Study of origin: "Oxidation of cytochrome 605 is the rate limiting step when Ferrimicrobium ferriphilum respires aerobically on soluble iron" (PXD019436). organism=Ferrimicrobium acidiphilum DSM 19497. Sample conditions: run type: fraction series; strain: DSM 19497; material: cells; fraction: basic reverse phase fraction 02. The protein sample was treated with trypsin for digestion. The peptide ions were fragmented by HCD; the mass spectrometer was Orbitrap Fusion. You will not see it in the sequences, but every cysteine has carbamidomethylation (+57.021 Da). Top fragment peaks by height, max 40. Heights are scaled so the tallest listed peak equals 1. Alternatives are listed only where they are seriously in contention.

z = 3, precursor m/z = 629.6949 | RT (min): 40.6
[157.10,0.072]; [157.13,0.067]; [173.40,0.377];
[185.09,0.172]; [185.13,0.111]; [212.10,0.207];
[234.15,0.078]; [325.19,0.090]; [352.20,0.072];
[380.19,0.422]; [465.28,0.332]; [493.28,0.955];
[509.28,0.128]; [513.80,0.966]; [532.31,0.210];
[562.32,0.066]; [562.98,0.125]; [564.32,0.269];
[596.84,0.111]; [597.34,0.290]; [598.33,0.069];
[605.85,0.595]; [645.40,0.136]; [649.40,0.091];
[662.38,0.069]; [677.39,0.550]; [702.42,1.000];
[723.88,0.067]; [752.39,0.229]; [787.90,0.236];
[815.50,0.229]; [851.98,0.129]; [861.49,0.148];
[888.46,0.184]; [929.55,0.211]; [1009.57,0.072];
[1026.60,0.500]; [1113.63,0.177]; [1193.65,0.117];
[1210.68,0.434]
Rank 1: LAPGGPAIPSPNLGLANLSK (prob. 99%)
PTMs: none | Molecular formula: C85H143N23O25 | Theoretical neutral mass: 1886.0625 Da | Explained intensity: 85% | Cleavages seen: 12 of 19 | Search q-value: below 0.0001 | Source protein: Menaquinol-cytochrome c reductase cytochrome c subunit (qcrC, A0A0D8FWD7) | Protein positions: 153-172 | Species: Ferrimicrobium acidiphilum | Termini: one end was not made by the enzyme
Ion assignments: y7+ (702.42) | y10++ (513.80) | b6+ (493.28) | y12++ (605.85) | b8+ (677.39) | y10+ (1026.60) | y12+ (1210.68) | PGGPA internal (380.19) | a6+ (465.28) | y12-NH3++ (597.34) | b7+ (564.32) | y8+ (815.50) | y9+ (929.55) | y5+ (532.31) | PN internal (212.10) | y11+ (1113.63) | PS internal (185.09) | b10+ (861.49) | y6+ (645.40) | y18++ (851.98) | PSPNL internal (509.28) | y12-NH3+ (1193.65) | y12-H2O++ (596.84) | b2+ (185.13) | PNL internal (325.19) | y2+ (234.15) | PS-CO internal (157.10) | y10-NH3+ (1009.57) | a2+ (157.13)